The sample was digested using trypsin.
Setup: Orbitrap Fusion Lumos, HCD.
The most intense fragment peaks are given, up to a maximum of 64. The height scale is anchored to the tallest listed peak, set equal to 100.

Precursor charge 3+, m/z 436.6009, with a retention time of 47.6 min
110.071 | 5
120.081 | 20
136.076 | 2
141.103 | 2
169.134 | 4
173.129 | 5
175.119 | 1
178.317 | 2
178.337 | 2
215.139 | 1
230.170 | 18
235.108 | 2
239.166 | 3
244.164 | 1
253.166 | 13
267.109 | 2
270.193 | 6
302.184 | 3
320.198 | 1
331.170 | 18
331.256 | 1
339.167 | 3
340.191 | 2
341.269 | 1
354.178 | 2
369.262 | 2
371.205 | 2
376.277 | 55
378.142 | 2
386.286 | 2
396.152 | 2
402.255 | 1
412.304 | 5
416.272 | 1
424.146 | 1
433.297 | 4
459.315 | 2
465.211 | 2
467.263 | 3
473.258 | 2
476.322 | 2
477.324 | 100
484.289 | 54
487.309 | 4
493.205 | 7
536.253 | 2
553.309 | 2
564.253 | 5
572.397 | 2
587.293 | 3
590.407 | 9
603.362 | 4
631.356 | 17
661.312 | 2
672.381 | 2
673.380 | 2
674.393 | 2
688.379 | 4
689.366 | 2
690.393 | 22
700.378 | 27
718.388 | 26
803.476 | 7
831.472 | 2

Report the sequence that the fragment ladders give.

Precursor: m/z 436.6009; charge: 3+; neutral mass: 1306.781 Da.

In the y series, reading runs from the C-terminus and begins at water plus a proton (19.018):
y1 376.277: +357.259 = K(+229.16)
y2 477.324: +101.047 = T
y3 590.407: +113.083 = L/I
Intact peptide (MH+) less the final y ion: 717.38 = unidentified residues

b ions read from the N-terminal end; the starting point is a proton (1.007):
b2 270.193: +269.186 = a gap consistent with L/I + R
b3 369.262: +99.069 = V
b4 484.289: +115.027 = D
b5 631.356: +147.067 = F
b6 718.388: +87.032 = S
b7 831.472: +113.084 = L/I
MH+ - H2O - last b ion: 458.31 = a gap consistent with K(+229.16) + T

The steps fix [gap 269.186]VDFSLTK(+229.16), where a mass stands for residues that they leave open. Mass does not tell L from I, so L stands for either.

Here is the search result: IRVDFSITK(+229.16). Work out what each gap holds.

269.186 = IR (calculated 269.185)
Calculated mass 1306.781 Da; observed 1306.781 Da.

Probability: 99%
Fragment ions: 376.277 -> y1 | 477.324 -> y2 | 239.166 -> y2++ | 590.407 -> y3 | 270.193 -> b2 | 369.262 -> b3 | 484.289 -> b4 | 631.356 -> b5 | 718.388 -> b6 | 831.472 -> b7 | 459.315 -> y2-H2O | 572.397 -> y3-H2O | 253.166 -> b2-NH3 | 467.263 -> b4-NH3 | 700.378 -> b6-H2O | 341.269 -> a3 | 603.362 -> a5 | 690.393 -> a6 | 803.476 -> a7 | 215.139 -> internal IT | 235.108 -> internal FS | 371.205 -> internal RVD | 120.081 -> imm(F) | 230.170 -> cleaved tag